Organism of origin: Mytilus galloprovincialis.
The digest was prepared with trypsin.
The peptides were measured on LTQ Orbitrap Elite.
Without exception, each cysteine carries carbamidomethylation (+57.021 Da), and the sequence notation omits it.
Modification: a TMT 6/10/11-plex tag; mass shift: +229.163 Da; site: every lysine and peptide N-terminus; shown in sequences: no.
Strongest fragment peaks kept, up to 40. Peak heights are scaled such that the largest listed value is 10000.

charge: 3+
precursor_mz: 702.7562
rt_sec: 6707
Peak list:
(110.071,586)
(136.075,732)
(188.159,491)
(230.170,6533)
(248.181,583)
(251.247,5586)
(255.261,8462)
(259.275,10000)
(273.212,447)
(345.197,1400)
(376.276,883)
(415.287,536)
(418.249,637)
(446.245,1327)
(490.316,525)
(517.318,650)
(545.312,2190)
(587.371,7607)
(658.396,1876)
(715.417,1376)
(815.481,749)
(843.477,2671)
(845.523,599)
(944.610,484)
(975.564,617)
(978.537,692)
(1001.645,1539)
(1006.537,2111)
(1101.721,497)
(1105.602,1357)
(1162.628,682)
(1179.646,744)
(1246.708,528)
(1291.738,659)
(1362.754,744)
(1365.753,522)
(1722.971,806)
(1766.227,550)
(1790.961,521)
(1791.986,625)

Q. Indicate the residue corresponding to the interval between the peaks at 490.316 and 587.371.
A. With a residue mass of 97.053, proline (P) matches the gap of 97.055.

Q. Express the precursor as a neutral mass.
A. The value is 2105.247 Da, the product of (m/z − 1.00728) and 3.

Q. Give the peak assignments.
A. immonium Y 136.075, intact tag 230.170, b(1) 345.197, y(1) 376.276, y(2)-H2O 415.287, a(2) 418.249, b(2) 446.245, y(3) 490.316, a(3) 517.318, b(3) 545.312, y(4) 587.371, b(4) 658.396, b(5) 715.417, a(6) 815.481, b(6) 843.477, a(7) 978.537, y(6) 1001.645, b(7) 1006.537, b(8) 1105.602, b(9) 1162.628

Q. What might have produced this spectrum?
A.
#1 DTVLGQYVGKPGGK (confidence 99%)

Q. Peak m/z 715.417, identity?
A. At m/z 715.417 the ion is b(5), which denotes the first 5 residues (DTVLG), charge 1+.

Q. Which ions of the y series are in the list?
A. y1, y3, y4 and y6.

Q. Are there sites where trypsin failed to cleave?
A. No.